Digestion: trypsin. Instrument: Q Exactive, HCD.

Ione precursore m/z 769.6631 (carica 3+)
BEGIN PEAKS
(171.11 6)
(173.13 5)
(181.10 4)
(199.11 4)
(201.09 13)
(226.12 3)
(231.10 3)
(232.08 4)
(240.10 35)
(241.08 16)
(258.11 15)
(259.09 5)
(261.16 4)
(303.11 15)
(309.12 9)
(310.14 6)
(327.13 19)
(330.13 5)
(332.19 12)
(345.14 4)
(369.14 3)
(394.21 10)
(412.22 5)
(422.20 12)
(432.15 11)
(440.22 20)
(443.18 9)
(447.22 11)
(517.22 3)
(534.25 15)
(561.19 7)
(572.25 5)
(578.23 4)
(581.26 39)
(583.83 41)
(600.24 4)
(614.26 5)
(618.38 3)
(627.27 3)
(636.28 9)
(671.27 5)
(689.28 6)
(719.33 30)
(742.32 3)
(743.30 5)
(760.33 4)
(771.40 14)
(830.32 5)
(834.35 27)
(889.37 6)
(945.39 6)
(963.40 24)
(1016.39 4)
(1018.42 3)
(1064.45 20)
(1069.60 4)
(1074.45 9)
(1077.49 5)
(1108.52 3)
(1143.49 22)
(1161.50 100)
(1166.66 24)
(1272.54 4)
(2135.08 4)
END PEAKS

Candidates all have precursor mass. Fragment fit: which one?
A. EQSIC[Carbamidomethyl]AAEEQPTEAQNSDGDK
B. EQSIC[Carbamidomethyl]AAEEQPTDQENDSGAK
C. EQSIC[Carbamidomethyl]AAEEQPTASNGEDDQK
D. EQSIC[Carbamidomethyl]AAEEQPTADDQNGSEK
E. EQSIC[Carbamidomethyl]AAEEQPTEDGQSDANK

E, namely EQSIC[Carbamidomethyl]AAEEQPTEDGQSDANK.

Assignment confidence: almost certain
Annotation:
m/z 1161.50: y11
m/z 581.26: y11(2+)
m/z 240.10: b2-H2O
m/z 719.33: y7
m/z 834.35: y8
m/z 963.40: y9
m/z 1143.49: y11-H2O
m/z 440.22: b4-H2O
m/z 1064.45: y10
m/z 327.13: b3-H2O
m/z 241.08: b2-NH3
m/z 534.25: y5
m/z 303.11: internal C[Carbamidomethyl]AA
m/z 258.11: b2
m/z 201.09: internal AE
m/z 332.19: y3
m/z 432.15: internal C[Carbamidomethyl]AAE
m/z 447.22: y4
m/z 636.28: y12-H2O(2+)
m/z 443.18: internal PTED
m/z 945.39: y9-H2O
m/z 889.37: b8
m/z 171.11: internal PT-CO
m/z 572.25: y11-H2O(2+)
m/z 259.09: internal EE
m/z 743.30: b7-NH3
m/z 330.13: internal AEE
m/z 199.11: internal PT
m/z 345.14: b3
m/z 261.16: y2
m/z 232.08: internal C[Carbamidomethyl]A
m/z 1272.54: y12-NH3
m/z 600.24: b5-H2O
m/z 181.10: internal PT-H2O
m/z 760.33: b7
m/z 226.12: internal QP
m/z 742.32: b7-H2O
m/z 231.10: internal TE
m/z 1018.42: b9